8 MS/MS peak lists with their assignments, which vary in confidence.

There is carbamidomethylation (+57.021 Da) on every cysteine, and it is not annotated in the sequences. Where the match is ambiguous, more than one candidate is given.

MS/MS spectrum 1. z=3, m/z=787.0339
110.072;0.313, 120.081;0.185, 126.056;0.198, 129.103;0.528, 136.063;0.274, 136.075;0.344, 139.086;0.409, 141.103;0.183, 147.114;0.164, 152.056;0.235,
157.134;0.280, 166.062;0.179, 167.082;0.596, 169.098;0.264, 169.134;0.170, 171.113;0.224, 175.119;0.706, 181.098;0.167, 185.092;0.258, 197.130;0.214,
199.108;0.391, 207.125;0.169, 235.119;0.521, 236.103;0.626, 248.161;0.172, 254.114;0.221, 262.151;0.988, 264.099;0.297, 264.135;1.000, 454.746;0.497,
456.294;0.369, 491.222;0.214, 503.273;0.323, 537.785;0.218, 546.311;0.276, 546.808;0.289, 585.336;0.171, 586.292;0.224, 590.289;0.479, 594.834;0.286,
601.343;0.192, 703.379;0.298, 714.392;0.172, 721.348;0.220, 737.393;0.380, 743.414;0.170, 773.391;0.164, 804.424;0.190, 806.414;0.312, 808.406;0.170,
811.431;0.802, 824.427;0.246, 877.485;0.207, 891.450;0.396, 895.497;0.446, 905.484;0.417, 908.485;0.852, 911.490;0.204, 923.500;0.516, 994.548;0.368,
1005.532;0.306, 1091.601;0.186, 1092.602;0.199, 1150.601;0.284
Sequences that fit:
- APSRLPDSVPS[Phospho]S[Phospho]PPPEEPLAR	0.85
Modified residues: phosphorylation on S11 and phosphorylation on S12
Calculated monoisotopic mass: 2358.0658 Da
Precursor mass error: +6.0 ppm
Ions assigned: 175.119 is y1, 456.294 is y4, 585.336 is y5, 811.431 is y7, 908.485 is y8, 454.746 is y8^2, 1005.532 is y9, 503.273 is y9^2, 169.098 is b2, 737.393 is b7, 824.427 is b8, 923.500 is b9, 891.450 is y8-NH3, 537.785 is y10-H3PO4^2, 806.414 is b8-H2O, 905.484 is b9-H2O, 141.103 is a2, 895.497 is a9

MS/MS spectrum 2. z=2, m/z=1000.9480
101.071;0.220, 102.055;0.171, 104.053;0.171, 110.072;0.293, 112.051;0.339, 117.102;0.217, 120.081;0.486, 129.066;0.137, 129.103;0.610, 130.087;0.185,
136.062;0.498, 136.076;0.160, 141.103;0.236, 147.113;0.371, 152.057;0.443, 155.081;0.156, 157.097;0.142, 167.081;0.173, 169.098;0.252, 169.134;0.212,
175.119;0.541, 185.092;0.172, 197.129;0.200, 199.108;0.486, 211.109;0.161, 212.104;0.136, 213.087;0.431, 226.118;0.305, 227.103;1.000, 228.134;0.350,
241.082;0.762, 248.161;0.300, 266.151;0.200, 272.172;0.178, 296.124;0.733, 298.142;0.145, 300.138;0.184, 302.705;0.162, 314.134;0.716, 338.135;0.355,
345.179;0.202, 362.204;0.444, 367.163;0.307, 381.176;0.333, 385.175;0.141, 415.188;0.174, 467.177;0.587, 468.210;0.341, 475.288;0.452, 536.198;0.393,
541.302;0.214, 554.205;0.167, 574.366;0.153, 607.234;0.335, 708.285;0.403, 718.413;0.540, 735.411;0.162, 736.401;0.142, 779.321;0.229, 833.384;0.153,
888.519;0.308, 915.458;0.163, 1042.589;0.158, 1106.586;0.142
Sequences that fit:
- [Acetyl]-S[Phospho]EPESATAAM[Oxidation]GIGSVLNTK	0.98
Modified residues: acetylation on the N-terminus, phosphorylation on S1 and oxidation on M10
Calculated monoisotopic mass: 1999.8810 Da
Precursor mass error: +0.2 ppm
Ions assigned: 147.113 is y1, 248.161 is y2, 362.204 is y3, 475.288 is y4, 718.413 is y7, 888.519 is y9, 1106.586 is y11, 129.103 is y1-H2O, 130.087 is y1-NH3, 345.179 is y3-NH3, 1042.589 is y11-CH4SO, 241.082 is b2-H3PO4, 338.135 is b3-H3PO4, 467.177 is b4-H3PO4, 554.205 is b5-H3PO4, 228.134 is int(GIG), 296.124 is int(PES-H2O), 314.134 is int(PES), 385.175 is int(PESA), 102.055 is Imm-E, 104.053 is Imm-M

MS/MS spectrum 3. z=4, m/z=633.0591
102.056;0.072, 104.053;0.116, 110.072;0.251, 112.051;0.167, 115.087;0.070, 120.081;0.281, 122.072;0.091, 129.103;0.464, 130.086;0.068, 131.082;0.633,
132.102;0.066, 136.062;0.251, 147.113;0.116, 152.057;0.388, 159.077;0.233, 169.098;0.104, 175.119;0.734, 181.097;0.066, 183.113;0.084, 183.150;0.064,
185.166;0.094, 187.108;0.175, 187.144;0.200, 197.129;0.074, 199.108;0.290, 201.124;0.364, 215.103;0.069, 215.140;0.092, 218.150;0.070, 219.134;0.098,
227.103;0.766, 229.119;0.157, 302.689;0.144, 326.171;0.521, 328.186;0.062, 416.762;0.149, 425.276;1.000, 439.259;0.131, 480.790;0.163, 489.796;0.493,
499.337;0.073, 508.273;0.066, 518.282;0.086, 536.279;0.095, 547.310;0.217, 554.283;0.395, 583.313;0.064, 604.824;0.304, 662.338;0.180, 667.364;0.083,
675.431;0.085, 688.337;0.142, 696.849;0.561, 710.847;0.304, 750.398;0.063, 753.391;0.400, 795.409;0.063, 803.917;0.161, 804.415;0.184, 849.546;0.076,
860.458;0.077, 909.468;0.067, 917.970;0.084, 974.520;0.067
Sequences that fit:
- SAPEVIDLTLS[Phospho]DDDEPPRPVKR	0.99
Modified residues: phosphorylation on S11
Calculated monoisotopic mass: 2528.2160 Da
Precursor mass error: -3.4 ppm
Ions assigned: 175.119 is y1, 499.337 is y4, 849.546 is y7, 425.276 is y7^2, 489.796 is y8^2, 547.310 is y9^2, 604.824 is y10^2, 662.338 is y11^2, 159.077 is b2, 416.762 is y7-NH3^2, 480.790 is y8-H2O^2, 696.849 is y12-H3PO4^2, 753.391 is y13-H3PO4^2, 803.917 is y14-H3PO4^2, 860.458 is y15-H3PO4^2, 917.970 is y16-H3PO4^2, 974.520 is y17-H3PO4^2, 131.082 is a2, 169.098 is int(AP), 187.144 is int(LT-CO), 197.129 is int(PV), 199.108 is int(PE-CO), 201.124 is int(EV-CO), 215.140 is int(LT), 227.103 is int(PE), 229.119 is int(EV), 326.171 is int(PEV), 328.186 is int(VID), 439.259 is int(PEVI), 554.283 is int(PEVID), 667.364 is int(PEVIDL), 675.431 is int(PPRPVK), 102.056 is Imm-E, 804.415 is y14-H3PO4^2 13C

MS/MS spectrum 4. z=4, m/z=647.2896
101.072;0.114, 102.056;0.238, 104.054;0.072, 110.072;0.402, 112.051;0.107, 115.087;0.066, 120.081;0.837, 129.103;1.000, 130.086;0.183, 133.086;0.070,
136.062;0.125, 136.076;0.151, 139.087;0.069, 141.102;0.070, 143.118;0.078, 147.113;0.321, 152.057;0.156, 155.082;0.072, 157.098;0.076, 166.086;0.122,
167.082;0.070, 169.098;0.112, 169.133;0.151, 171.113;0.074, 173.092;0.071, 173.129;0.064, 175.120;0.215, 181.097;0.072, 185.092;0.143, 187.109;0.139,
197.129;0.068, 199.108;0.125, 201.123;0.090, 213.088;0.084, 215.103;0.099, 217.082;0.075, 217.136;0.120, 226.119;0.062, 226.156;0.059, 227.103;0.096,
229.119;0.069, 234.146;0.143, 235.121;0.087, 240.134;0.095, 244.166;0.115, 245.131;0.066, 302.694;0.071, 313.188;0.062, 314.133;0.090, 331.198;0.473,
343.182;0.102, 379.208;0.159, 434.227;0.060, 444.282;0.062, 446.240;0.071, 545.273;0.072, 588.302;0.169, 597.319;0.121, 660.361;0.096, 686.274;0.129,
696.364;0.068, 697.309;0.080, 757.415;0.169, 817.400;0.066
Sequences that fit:
- HRAS[Phospho]AT[Phospho]PPHPGSTEKDPSEIPSK	0.75
- HRASAT[Phospho]PPHPGS[Phospho]TEKDPSEIPSK	0.05
Too few site-determining ions to place the modification firmly.
Ions assigned, taking the likeliest candidate: 147.113 is y1, 234.146 is y2, 331.198 is y3, 444.282 is y4, 660.361 is y6, 757.415 is y7, 379.208 is y7^2, 129.103 is y1-H2O, 130.086 is y1-NH3, 313.188 is y3-H2O, 157.098 is y3-H2O^2, 434.227 is b4-H3PO4, 686.274 is b6-H3PO4, 314.133 is int(PSE), 102.056 is Imm-E, 110.072 is Imm-H

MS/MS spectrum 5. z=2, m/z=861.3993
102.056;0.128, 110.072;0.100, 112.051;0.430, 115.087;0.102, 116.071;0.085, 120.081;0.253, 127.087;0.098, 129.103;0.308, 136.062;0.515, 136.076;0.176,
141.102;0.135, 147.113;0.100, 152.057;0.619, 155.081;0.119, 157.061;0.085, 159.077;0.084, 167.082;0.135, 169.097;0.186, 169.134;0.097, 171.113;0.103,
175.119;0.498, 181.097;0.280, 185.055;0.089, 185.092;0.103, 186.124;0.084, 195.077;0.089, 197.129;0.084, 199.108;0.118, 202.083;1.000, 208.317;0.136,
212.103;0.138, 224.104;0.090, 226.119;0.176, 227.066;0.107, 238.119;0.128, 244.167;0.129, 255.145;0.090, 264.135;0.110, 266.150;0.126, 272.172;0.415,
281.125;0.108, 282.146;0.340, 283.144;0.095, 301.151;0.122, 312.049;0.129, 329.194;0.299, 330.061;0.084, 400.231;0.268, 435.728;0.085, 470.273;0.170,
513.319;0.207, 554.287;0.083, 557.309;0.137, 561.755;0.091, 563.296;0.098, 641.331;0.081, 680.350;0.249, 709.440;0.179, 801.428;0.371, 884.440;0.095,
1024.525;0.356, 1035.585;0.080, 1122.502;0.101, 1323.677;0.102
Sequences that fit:
- SNVPTTPGS[Phospho]PFSPTPR	0.99
Modified residues: phosphorylation on S9
Calculated monoisotopic mass: 1720.7822 Da
Precursor mass error: +1.1 ppm
Ions assigned: 175.119 is y1, 272.172 is y2, 470.273 is y4, 557.309 is y5, 801.428 is y7, 1122.502 is y10, 561.755 is y10^2, 202.083 is b2, 301.151 is b3, 255.145 is y2-NH3, 435.728 is y8-H3PO4^2, 1024.525 is y10-H3PO4, 563.296 is y11-H3PO4^2, 1323.677 is y13-H3PO4, 185.055 is b2-NH3, 283.144 is b3-H2O, 120.081 is Imm-F

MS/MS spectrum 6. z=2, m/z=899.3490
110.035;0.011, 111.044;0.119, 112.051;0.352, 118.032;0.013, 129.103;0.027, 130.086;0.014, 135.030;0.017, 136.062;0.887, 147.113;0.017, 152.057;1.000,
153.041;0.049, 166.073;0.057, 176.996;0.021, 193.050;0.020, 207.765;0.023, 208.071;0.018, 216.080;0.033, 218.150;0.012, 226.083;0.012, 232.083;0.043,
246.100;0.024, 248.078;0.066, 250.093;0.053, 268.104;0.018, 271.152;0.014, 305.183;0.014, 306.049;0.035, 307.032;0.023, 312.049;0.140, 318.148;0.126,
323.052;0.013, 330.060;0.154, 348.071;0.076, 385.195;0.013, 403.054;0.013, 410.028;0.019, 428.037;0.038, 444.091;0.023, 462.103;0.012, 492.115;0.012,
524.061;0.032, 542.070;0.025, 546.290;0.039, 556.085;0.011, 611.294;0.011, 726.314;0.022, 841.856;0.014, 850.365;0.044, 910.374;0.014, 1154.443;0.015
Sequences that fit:
- NRNPEDS[Phospho]DEDGPSSAK	0.90
Modified residues: phosphorylation on S7
Calculated monoisotopic mass: 1796.6850 Da
Precursor mass error: -0.9 ppm
Ions assigned: 147.113 is y1, 218.150 is y2, 305.183 is y3, 546.290 is y6, 271.152 is b2, 385.195 is b3, 611.294 is b5, 726.314 is b6, 129.103 is y1-H2O, 130.086 is y1-NH3, 910.374 is b8-H3PO4, 1154.443 is b10-H3PO4, 850.365 is precursor-H3PO4^2

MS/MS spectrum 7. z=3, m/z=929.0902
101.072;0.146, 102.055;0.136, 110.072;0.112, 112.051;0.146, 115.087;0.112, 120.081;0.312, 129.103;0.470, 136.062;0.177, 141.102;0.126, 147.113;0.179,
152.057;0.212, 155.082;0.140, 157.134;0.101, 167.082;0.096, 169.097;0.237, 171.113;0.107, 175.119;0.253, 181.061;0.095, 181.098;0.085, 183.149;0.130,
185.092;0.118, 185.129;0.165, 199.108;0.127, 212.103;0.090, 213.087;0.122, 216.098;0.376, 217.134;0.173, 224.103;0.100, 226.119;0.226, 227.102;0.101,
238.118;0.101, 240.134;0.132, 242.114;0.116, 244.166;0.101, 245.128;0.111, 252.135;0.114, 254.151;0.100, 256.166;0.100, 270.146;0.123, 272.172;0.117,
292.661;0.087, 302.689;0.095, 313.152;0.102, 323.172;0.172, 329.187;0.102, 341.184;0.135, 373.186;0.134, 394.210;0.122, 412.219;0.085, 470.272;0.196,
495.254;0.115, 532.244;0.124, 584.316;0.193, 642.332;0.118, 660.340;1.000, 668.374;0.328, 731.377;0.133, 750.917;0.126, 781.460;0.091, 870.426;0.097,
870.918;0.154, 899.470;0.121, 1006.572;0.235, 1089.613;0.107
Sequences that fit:
- TPATASVFTNDNPFQAGS[Phospho]PAAPPSTMK	0.45
- TPATAS[Phospho]VFTNDNPFQAGSPAAPPSTMK	0.10
Too few site-determining ions to place the modification firmly.
Ions assigned, taking the likeliest candidate: 147.113 is y1, 660.340 is y6, 731.377 is y7, 899.470 is y9, 199.108 is b2, 270.146 is b3, 129.103 is y1-H2O, 642.332 is y6-H2O, 181.098 is b2-H2O, 252.135 is b3-H2O, 171.113 is a2, 240.134 is int(PAA), 341.184 is int(PATA), 373.186 is int(PFQ), 101.072 is Imm-Q, 120.081 is Imm-F

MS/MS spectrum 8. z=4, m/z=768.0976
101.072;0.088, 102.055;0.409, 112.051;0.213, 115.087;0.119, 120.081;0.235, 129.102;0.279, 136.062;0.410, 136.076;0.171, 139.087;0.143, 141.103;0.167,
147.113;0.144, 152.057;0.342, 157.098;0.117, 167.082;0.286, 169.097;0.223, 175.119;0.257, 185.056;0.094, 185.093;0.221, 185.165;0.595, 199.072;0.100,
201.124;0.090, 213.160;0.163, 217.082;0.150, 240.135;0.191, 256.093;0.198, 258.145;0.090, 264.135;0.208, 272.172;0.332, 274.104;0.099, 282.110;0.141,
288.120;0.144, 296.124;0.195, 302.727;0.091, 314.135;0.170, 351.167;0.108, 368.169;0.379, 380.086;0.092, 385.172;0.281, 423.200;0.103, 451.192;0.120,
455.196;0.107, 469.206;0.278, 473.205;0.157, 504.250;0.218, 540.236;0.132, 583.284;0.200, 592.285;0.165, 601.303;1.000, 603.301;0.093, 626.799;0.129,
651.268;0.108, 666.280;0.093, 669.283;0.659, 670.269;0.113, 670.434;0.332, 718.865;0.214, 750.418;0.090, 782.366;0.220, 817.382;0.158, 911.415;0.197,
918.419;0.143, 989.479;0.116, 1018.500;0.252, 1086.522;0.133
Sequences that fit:
- VIPAAGGDAEIEPSEAPDS[Phospho]PPATSEPPMEK	0.85
Modified residues: phosphorylation on S19
Calculated monoisotopic mass: 3068.3573 Da
Precursor mass error: +1.3 ppm
Ions assigned: 147.113 is y1, 504.250 is y4, 601.303 is y5, 817.382 is y7, 918.419 is y8, 989.479 is y9, 1086.522 is y10, 592.285 is y11^2, 213.160 is b2, 129.102 is y1-H2O, 258.145 is y2-H2O, 583.284 is y5-H2O, 626.799 is y12-H3PO4^2, 185.165 is a2, 240.135 is int(PAA), 288.120 is int(SEA), 296.124 is int(EPS-H2O), 314.135 is int(EPS), 380.086 is int(PDS[Phospho]), 385.172 is int(PSEA), 455.196 is int(EPPM), 469.206 is int(PAAGGD), 102.055 is Imm-E

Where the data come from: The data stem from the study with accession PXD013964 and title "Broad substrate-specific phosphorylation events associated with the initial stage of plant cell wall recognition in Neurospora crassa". Sample source (organism): Neurospora crassa. Protease for the digest: trypsin. The data come from Q Exactive.